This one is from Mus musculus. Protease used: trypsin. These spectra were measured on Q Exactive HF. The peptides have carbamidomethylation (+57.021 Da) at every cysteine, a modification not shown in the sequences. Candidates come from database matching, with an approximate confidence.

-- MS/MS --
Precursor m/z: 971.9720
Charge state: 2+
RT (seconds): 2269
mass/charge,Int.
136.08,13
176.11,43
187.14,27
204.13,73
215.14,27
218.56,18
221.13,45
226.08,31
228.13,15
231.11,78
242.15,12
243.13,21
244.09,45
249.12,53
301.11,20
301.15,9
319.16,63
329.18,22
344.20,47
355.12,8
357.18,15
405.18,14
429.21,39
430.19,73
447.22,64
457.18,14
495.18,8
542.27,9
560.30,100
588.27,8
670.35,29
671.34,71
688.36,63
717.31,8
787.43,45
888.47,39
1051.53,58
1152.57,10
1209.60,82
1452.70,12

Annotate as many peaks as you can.
immonium Y = 136.08; TI-28 internal = 187.14; y2 = 204.13; TI internal = 215.14; a2 = 221.13; EN-18 internal = 226.08; VQ internal = 228.13; b2-18 = 231.11; QI internal = 242.15; IE internal = 243.13; EN internal = 244.09; b2 = 249.12; NEG internal = 301.11; y3-18 = 301.15; y3 = 319.16; TVQ internal = 329.18; b3-18 = 344.20; IEN internal = 357.18; y4-18 = 429.21; y4-17 = 430.19; y4 = 447.22; y5 = 560.30; b5-17 = 588.27; y6-18 = 670.35; y6-17 = 671.34; y6 = 688.36; b6-17 = 717.31; y7 = 787.43; y8 = 888.47; y9 = 1051.53; y10 = 1152.57; y11 = 1209.60; y13 = 1452.70

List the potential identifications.
FTIENEGTYTVQIQDGK (99%)